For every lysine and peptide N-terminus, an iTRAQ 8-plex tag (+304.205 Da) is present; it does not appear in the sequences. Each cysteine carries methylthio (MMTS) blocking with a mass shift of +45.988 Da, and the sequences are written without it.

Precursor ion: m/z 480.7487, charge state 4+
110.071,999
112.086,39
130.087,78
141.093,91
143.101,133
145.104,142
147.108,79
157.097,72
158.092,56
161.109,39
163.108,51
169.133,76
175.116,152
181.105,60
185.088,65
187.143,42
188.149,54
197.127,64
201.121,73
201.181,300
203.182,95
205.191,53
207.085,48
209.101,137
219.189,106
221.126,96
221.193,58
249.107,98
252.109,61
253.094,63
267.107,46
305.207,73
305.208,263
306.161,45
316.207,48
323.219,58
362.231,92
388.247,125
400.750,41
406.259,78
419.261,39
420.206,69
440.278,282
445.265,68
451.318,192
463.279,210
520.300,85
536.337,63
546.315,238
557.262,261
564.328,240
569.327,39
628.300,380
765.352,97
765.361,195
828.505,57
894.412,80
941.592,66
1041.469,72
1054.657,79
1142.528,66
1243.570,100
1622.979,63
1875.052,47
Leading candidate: TGTITTFEHAHNMR
Match confidence: almost certain, 99%
PTMs: only the fixed ones
Chemical formula: C75[13C]7H130N25[15N]O25S
Theoretical neutral mass: 1918.9626 Da
Error: +1.6 ppm
Intensity explained: 47%
Order taken from the database: none
Ion assignments: 110.071 is immonium H; 112.086 is immonium R-NH3; 158.092 is y1-NH3; 175.116 is y1; 252.109 is int(HN); 267.107 is int(EH); 306.161 is y2; 406.259 is b1; 420.206 is y3; 445.265 is b2-H2O; 463.279 is b2; 536.337 is a3; 546.315 is b3-H2O; 557.262 is y4; 564.328 is b3; 628.300 is y5; 765.361 is y6; 894.412 is y7; 1041.469 is y8; 1142.528 is y9; 1243.570 is y10

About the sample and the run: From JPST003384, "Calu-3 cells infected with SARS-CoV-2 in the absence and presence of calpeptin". The sample derives from Homo sapiens. Sample details: strain: Calu-3; material: cells. Protein digestion was performed with trypsin. The data come from TripleTOF 5600.